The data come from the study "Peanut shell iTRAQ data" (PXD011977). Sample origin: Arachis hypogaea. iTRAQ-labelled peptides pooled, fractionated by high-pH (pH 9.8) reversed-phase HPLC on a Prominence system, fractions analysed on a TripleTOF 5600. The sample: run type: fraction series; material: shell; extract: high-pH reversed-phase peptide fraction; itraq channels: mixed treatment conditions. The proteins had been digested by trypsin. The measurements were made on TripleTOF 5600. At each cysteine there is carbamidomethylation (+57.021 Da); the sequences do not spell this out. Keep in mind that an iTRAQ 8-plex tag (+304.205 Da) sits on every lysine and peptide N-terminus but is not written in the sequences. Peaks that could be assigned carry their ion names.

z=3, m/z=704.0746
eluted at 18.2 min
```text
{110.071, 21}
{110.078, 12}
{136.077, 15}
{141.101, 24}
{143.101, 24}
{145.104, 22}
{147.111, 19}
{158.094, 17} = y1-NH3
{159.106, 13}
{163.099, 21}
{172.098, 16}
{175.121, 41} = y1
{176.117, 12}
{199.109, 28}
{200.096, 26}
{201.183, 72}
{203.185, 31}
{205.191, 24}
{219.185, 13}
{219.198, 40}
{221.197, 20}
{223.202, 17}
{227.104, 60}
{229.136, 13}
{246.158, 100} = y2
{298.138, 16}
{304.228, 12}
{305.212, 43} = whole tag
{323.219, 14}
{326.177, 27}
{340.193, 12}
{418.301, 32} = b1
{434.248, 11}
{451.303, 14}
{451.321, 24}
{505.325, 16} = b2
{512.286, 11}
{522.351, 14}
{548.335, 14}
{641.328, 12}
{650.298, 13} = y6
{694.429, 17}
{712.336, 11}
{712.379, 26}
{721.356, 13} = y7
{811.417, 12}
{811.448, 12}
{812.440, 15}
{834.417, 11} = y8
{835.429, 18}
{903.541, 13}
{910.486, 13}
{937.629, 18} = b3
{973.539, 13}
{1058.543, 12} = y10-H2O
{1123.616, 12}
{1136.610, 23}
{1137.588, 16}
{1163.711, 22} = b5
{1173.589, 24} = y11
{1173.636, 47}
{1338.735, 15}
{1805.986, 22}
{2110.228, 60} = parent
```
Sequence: LSKPEILASTTDAR
Match confidence: 0.99
Other contenders: n/a
PTMs: only the fixed ones; Calculated monoisotopic mass: 2109.2255 Da; Intensity explained: 29%; Bonds covered: 9 of 13; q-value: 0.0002; Source protein: N-acyl-aliphatic-L-amino acid amidohydrolase (Ahy_A10g049332, A0A445B6X6); Measured neutral mass: 2109.202 Da; Stretches of unproven order: P4-E5, S9-D12